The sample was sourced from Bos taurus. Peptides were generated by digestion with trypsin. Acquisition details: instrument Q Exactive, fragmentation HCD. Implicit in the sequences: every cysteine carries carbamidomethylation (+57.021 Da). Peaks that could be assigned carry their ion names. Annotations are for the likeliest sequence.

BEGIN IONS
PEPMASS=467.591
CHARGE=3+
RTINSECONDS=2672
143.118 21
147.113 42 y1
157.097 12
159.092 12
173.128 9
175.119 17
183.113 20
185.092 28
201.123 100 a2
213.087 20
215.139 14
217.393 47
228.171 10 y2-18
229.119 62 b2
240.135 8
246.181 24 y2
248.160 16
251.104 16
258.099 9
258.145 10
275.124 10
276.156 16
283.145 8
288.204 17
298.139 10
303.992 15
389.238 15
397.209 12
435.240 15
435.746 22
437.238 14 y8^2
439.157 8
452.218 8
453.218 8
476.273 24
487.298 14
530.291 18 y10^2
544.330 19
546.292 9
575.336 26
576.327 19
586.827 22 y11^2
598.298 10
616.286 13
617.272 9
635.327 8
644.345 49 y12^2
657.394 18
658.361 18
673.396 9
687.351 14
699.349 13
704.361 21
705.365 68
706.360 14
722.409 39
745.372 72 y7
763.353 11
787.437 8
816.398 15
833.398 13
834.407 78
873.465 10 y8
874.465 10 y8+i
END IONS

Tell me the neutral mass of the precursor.
1399.751 Da, found by subtracting 1.00728 from the m/z and multiplying the difference by 3.

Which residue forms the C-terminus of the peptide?
Lysine, written K.

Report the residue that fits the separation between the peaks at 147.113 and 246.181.
The gap comes to 99.068. The residue that fits is valine (V), residue mass 99.068.

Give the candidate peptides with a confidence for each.
IDLSVKPGESEVK, probability 99%

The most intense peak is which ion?
The signal at m/z 201.123 is annotated a2: the first 2 residues (ID), charge 1+, minus CO.

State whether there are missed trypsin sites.
No missed cleavages.

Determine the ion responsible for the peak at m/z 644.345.
What appears at m/z 644.345 is y12^2, namely the last 12 residues (DLSVKPGESEVK), charge 2+.

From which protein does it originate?
WDFY family member 4 (WDFY4, F1MG90), residues 2147 to 2159.